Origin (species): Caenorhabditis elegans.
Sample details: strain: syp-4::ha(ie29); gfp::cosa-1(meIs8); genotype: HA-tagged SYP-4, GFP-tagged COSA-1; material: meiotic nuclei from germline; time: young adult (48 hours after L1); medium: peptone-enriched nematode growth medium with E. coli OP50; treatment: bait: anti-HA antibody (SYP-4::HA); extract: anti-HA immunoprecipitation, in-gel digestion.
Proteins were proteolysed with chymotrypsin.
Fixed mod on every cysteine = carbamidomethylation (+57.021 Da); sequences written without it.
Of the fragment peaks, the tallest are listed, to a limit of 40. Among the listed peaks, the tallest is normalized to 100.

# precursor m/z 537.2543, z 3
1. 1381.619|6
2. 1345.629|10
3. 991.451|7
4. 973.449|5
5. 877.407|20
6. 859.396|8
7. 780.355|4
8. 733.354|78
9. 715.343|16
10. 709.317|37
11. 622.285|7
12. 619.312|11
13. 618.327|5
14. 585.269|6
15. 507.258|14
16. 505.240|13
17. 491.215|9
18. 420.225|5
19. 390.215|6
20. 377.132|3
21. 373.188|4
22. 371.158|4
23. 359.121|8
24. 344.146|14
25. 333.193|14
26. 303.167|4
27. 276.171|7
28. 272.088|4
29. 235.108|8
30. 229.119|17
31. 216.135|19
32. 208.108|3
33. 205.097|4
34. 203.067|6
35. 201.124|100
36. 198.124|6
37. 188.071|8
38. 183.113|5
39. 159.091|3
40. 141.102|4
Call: DLDFKNPASDSSKW
Match confidence: 0.99
Runners-up: nothing close
Chemical formula: C71H104N18O25
Calculated monoisotopic mass: 1608.7420 Da
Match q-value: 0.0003
Source protein: Enolase (enol-1, Q27527)
Taxon: Caenorhabditis elegans
Observed mass: 1608.741 Da
Fragment assignments: imm(W) (159.091), int SK-18 (198.124), a2 (201.124), int SD (203.067), y1 (205.097), int SK (216.135), b2 (229.119), int FK (276.171), int SSK (303.167), y2 (333.193), b3 (344.146), int PASD (371.158), int SDSS (377.132), int FKN (390.215), y3 (420.225), b4 (491.215), int DFKN (505.240), y4 (507.258), b5 (619.312), y5 (622.285), y6 (709.317), b6-18 (715.343), b6 (733.354), y7 (780.355), y8-18 (859.396), y8 (877.407), y9-18 (973.449), y9 (991.451)